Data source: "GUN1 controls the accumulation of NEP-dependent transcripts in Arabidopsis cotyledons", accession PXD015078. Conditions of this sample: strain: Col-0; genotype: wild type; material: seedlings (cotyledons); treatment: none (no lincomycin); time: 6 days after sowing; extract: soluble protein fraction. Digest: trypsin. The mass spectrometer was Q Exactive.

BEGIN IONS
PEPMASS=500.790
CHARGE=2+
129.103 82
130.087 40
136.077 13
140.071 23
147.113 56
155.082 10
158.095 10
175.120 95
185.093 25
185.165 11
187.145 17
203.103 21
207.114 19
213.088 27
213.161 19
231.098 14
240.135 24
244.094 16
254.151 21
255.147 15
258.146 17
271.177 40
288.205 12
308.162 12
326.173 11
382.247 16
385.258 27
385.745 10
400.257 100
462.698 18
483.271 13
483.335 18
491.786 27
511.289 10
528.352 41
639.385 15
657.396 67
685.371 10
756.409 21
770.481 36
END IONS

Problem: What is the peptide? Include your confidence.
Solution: ETIEKPGVK (confidence 99%)

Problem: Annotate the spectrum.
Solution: 400.257 (y4); 129.103 (y1-H2O); 657.396 (y6); 147.113 (y1); 528.352 (y5); 130.087 (y1-NH3); 770.481 (y7); 491.786 (prec-H2O^2+); 213.088 (b2-H2O); 240.135 (int EK-H2O); 203.103 (a2); 254.151 (int PGV); 258.146 (int EK); 382.247 (y4-H2O); 639.385 (y6-H2O); 231.098 (b2); 326.173 (b3-H2O); 385.745 (y7^2+); 155.082 (int PG)

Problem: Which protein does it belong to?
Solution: Cytosolic sulfotransferase 15 (SOT15, Q8L5A7), residues 176 to 184 (not unique: other genes encoding it, 2).

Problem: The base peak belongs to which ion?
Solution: m/z 400.257 represents y4, namely the last 4 residues (PGVK), charge 1+.

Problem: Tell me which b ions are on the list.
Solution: b2.

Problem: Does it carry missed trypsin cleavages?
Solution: Missed sites: 0.